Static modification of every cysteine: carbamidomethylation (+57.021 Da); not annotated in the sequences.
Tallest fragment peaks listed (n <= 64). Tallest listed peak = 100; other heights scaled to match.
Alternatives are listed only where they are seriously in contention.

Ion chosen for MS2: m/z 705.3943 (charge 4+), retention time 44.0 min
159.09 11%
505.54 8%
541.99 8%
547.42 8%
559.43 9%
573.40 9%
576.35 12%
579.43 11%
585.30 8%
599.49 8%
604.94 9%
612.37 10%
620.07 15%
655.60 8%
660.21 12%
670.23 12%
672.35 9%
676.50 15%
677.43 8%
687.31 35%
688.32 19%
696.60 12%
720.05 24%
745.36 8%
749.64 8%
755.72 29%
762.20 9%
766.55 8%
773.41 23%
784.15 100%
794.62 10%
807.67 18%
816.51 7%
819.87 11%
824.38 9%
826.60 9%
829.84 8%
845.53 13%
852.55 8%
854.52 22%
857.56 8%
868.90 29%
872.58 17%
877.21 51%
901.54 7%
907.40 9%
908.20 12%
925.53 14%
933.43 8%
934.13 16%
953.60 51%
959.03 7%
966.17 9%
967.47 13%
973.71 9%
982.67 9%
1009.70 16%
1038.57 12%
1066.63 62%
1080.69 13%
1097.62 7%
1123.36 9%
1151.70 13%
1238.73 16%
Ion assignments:
559.43  y5
773.41  y7 +LT
872.58  y8 +V
1009.70  y9 +H
505.54  y9^2+
1080.69  y10 +A
1151.70  y11 +A
576.35  y11^2+
1238.73  y12 +S
620.07  y12^2+
676.50  y13^2+ +L
720.05  y14^2+ +S
755.72  y15^2+ +A
784.15  y16^2+ +G
877.21  y17^2+ +W
585.30  y17^3+
933.43  y18^2+ +L
807.67  y23^3+
845.53  y24^3+ +I
907.40  y26^3+ +DA
612.37  b6
854.52  b8 +EL
953.60  b9 +V
1066.63  b10 +L
655.60  b12^2+ +WG
159.09  imm. W
Interpretation: VDAIGRELVLWGASLSAAHVLTLAAER - secure
Modified residues: none; Calculated monoisotopic mass: 2817.5501 Da; Explained intensity: 58%; Cleavages seen: 18 of 26; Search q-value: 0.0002; Residues whose order the peaks leave open: D2-A3, G5-R6, E7-L8, L21-T22, L23-R27

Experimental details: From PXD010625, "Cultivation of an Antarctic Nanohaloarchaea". Cell pellet bead-beaten in RIPA buffer; proteins separated on 3-8% Tris-acetate gel, silver-stained, sliced by size range, reduced, alkylated, trypsin-digested in gel; nanoLC-MS/MS on Orbitrap Fusion Lumos. Experimental condition: run type: fraction series; organism: Candidatus Nanohaloarchaeum antarcticus with Halorubrum lacusprofundi (enrichment co-culture); material: cells (whole cell protein extract); extract: SDS-PAGE gel slice, in-gel trypsin digest; fraction: gel slice below 52 kDa. The digestion used trypsin. Recorded on Orbitrap Fusion Lumos. MS2 resolution: low (0.5 m/z tolerance).